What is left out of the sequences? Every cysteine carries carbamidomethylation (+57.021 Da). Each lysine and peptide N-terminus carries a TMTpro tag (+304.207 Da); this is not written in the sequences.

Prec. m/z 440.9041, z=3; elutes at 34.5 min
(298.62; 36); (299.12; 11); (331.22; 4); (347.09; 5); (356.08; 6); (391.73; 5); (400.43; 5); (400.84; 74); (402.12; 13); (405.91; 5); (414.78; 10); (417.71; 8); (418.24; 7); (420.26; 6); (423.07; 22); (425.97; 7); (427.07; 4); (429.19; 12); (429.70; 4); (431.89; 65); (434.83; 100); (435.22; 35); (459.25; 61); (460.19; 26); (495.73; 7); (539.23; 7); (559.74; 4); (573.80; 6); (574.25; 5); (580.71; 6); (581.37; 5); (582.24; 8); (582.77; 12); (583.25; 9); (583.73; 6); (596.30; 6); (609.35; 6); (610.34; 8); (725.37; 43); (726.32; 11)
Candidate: YAADHGAGVR
Confidence: very strong, 99%
Calculated monoisotopic mass: 1319.6907 Da
Matched intensity: 57%
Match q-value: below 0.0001
Taxon: Streptomyces formicae
Neutral mass: 1319.690 Da
Order not fixed by the main ion series: Y1-A2, G8-V9
Assigned peaks:
(298.62; 36) <y6²⁺>; (299.12; 11) <unknown>; (331.22; 4) <y3>; (347.09; 5) <unknown>; (356.08; 6) <y7²⁺>; (391.73; 5) <y8²⁺>; (400.43; 5) <unknown>; (400.84; 74) <unknown>; (402.12; 13) <y4>; (405.91; 5) <unknown>; (414.78; 10) <unknown>; (417.71; 8) <unknown>; (418.24; 7) <unknown>; (420.26; 6) <unknown>; (423.07; 22) <unknown>; (425.97; 7) <unknown>; (427.07; 4) <unknown>; (429.19; 12) <unknown>; (429.70; 4) <unknown>; (431.89; 65) <b5²⁺>; (434.83; 100) <precursor-H2O³⁺>; (435.22; 35) <unknown>; (459.25; 61) <y5>; (460.19; 26) <unknown>; (495.73; 7) <b7²⁺>; (539.23; 7) <b2>; (559.74; 4) <unknown>; (573.80; 6) <b9²⁺>; (574.25; 5) <unknown>; (580.71; 6) <unknown>; (581.37; 5) <unknown>; (582.24; 8) <a3>; (582.77; 12) <unknown>; (583.25; 9) <unknown>; (583.73; 6) <unknown>; (596.30; 6) <y6>; (609.35; 6) <unknown>; (610.34; 8) <b3>; (725.37; 43) <b4>; (726.32; 11) <b4+i>

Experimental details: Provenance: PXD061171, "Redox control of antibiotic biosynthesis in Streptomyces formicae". Source species: Streptomyces formicae. Conditions of this sample: material: whole-cell biomass; medium: SFM agar; time: 5 days growth. Protease: trypsin. The mass spectrometer used was Orbitrap Eclipse, with CID as the fragmentation method. Fragment tolerance: 0.5 m/z.